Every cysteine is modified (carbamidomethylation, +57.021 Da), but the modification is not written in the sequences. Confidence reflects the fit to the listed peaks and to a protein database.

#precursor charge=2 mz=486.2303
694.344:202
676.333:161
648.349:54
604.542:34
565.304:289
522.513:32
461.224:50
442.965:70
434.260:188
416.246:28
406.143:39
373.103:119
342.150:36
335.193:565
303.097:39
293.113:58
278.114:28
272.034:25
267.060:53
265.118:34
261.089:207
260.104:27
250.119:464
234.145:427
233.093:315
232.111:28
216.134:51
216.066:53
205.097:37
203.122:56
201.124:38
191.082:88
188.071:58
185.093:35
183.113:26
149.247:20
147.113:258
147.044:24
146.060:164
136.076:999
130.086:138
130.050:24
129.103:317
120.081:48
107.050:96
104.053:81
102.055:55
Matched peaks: y1 +K 147.113; y2 +S 234.145; y3 +T 335.193; y4 +V 434.260; y5 +M 565.304; y6 +E 694.344; b2 +NY 278.114; y1-H2O 129.103; y1-NH3 130.086; y2-H2O 216.134; y4-H2O 416.246; y6-H2O 676.333; b2-H2O 260.104; b2-NH3 261.089; a2 250.119; internal VT-H2O 183.113; internal VT 201.124; internal YE-CO 265.118; internal YE 293.113; Imm-E 102.055; Imm-M 104.053; Imm-Y 136.076
Proposed peptides:
  NYEMVTSK	high, 99%
Modifications: none | Monoisotopic mass: 970.4430 Da | Precursor mass error: +3.2 ppm | Intensity explained: 74% | Protein match: Methyl-accepting chemotaxis protein (HMPREF9195_00325, A0AA87NN47) | Residues whose order the peaks leave open: N1-Y2

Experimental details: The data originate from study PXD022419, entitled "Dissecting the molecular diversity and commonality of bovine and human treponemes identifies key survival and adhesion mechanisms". Digestion of the proteins employed trypsin. The peptides were measured on Q Exactive.